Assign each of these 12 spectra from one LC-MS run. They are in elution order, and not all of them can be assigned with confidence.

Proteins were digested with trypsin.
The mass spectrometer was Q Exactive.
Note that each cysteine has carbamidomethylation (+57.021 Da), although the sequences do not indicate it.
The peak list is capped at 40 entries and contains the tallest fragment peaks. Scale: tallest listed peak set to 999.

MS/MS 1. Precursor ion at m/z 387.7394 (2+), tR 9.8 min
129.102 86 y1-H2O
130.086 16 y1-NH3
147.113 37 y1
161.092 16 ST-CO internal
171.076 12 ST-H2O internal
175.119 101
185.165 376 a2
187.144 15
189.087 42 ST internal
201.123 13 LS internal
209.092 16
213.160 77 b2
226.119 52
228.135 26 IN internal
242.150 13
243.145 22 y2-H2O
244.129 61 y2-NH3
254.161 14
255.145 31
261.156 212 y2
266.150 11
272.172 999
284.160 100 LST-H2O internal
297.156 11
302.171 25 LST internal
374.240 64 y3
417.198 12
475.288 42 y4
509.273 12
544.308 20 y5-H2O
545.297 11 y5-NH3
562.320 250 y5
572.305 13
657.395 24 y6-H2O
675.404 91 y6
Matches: {"VLSTINK": "confident, 98%"}
Chemical formula: C34H63N9O11; Precursor error: -0.6 ppm; Stretches of unproven order: none

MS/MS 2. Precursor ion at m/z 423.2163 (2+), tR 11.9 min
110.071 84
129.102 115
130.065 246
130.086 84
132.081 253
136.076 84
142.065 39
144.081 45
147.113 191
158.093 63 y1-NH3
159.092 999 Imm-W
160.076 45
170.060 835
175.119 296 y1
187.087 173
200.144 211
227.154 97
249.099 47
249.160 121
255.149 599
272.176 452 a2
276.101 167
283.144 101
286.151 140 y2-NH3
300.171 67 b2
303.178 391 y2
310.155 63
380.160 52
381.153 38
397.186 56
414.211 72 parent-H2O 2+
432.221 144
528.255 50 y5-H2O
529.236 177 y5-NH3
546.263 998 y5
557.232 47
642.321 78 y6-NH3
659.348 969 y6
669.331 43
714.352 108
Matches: {"WIADGQR": "leaning, 75%"}

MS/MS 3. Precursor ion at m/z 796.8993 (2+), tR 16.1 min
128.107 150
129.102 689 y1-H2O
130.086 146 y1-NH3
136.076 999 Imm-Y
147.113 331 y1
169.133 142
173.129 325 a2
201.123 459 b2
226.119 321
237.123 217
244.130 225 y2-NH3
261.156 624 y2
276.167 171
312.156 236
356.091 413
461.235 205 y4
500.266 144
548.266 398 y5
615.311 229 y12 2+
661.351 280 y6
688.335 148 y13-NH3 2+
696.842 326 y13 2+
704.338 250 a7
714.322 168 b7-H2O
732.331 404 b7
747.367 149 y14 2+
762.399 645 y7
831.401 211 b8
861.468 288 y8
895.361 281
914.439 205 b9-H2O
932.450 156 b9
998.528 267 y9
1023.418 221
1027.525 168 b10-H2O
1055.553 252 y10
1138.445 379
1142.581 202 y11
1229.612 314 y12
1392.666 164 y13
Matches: {"VTYSSGHVTLSAENK": "confident, 99%"}
Chemical formula: C68H109N19O25; Precursor error: -0.1 ppm; Stretches of unproven order: A12-E13

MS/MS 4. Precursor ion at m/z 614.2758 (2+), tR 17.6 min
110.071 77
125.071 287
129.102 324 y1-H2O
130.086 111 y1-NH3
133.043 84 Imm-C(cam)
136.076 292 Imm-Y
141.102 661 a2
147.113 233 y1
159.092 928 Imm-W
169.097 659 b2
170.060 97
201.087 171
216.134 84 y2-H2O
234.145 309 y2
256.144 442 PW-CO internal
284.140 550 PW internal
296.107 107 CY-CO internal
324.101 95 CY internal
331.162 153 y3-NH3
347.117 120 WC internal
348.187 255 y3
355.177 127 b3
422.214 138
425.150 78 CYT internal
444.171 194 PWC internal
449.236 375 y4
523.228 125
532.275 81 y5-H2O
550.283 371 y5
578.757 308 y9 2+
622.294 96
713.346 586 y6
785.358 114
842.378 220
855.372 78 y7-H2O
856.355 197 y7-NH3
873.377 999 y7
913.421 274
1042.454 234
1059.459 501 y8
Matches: {"APWCYTTNSK": "confident, 99%"}
Chemical formula: C54H78N14O17S; Precursor error: -1.6 ppm; Stretches of unproven order: none

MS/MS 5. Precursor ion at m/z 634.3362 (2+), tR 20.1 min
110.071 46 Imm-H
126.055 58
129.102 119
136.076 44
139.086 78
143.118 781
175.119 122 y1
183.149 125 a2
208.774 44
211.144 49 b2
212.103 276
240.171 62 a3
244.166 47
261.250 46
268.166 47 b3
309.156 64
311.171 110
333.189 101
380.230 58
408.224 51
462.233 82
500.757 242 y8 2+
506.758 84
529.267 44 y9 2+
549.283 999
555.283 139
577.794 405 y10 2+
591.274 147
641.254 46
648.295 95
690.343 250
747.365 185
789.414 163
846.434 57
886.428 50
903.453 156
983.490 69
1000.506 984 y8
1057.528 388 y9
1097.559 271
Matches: {"IPGSHFPRSNR": "leaning, 65%"}

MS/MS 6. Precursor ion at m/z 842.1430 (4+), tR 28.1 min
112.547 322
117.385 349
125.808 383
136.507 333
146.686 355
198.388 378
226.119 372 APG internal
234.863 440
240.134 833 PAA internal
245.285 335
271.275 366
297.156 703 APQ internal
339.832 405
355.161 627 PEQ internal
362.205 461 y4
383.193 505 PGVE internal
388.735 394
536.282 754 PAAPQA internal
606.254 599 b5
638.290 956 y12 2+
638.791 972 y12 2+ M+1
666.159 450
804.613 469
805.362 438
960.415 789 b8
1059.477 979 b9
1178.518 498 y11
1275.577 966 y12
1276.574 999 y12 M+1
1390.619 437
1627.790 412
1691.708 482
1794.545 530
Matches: {"KCSETPEQVPAAPQAPGVENPPEADCMIGTGK": "tentative, 60%"}

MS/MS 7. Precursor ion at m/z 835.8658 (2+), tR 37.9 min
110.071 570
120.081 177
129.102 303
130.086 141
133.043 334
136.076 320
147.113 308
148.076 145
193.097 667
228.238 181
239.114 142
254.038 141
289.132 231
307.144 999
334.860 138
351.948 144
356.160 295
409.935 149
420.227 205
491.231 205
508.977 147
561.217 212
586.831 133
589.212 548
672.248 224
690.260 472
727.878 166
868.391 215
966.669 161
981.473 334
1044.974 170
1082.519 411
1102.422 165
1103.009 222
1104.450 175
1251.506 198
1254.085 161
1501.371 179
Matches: no peptide assigned

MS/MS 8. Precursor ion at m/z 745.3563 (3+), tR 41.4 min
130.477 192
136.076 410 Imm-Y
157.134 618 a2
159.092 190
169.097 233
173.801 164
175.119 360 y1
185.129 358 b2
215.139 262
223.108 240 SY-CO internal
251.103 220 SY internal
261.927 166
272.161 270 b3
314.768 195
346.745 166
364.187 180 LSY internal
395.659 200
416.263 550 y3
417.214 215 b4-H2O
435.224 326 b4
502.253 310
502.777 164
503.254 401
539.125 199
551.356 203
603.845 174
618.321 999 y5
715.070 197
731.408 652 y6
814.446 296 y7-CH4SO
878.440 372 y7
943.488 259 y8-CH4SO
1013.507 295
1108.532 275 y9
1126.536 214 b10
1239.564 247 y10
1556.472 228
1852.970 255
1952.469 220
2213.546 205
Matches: {"ALSYLQSTMMTEM(+15.99)LSDLQR": "confident, 99%"}
Chemical formula: C93H156N24O33S3; Precursor error: +1.9 ppm; Stretches of unproven order: A1-L2, L5-M9, T11-E12, S15-D16, L17-Q18

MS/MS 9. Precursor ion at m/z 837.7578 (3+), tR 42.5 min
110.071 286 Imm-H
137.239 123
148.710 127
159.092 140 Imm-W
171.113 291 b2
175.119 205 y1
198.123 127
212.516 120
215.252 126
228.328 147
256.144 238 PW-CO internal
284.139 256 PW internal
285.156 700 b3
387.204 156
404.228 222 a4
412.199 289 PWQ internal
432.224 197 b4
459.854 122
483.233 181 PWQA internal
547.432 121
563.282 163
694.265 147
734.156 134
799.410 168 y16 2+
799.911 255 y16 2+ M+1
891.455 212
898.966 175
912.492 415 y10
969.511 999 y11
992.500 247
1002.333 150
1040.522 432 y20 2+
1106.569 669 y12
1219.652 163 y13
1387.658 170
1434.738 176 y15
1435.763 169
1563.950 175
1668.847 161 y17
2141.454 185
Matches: {"LGNFPWQAYTNIHGPGGGALLGDR": "confident, 99%"}
Chemical formula: C114H167N33O32; Precursor error: +2.4 ppm; Stretches of unproven order: L1-G2, P5-Q7, T10-N11, P15-D23

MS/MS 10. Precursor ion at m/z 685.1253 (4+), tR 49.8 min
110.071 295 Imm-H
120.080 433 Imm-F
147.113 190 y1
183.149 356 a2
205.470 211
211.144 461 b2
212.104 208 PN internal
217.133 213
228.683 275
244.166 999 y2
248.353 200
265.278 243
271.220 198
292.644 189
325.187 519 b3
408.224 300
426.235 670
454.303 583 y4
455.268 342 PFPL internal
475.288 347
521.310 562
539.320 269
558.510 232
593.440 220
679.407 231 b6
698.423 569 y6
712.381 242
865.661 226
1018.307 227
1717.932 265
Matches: {"LPNLLQLHLQHNNLEDFPFPLPK": "fairly confident, 90%"}
Chemical formula: C129H197N33O33; Precursor error: -1.1 ppm; Stretches of unproven order: L1-P2, L4-Q6, L7-F17, P18-F19, P20-L21

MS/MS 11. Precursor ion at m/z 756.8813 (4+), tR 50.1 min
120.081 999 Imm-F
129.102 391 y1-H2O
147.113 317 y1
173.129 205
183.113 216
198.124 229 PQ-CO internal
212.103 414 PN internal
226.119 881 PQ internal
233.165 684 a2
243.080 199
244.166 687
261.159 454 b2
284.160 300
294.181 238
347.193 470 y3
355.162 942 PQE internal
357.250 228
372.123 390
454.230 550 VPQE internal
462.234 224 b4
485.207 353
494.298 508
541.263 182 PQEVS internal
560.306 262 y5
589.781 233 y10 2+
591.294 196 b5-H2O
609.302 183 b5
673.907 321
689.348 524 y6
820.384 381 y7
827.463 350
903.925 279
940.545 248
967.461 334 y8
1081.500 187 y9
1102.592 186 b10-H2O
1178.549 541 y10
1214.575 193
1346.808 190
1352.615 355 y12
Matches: {"LFNSFPITVTVPQEVSSPNFMENVAEK": "fairly confident, 90%"}
Chemical formula: C137H210N32O43S; Precursor error: +0.4 ppm; Stretches of unproven order: L1-F2, N3-S4, P6-V15, N23-V24, A25-E26

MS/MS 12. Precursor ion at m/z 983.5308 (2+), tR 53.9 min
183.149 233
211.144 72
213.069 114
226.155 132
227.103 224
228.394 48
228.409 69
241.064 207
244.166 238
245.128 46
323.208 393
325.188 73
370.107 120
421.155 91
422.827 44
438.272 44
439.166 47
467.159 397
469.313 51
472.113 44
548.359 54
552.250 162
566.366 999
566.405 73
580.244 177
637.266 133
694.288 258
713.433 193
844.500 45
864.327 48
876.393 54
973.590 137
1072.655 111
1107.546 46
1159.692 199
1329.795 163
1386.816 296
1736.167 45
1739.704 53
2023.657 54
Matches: unidentified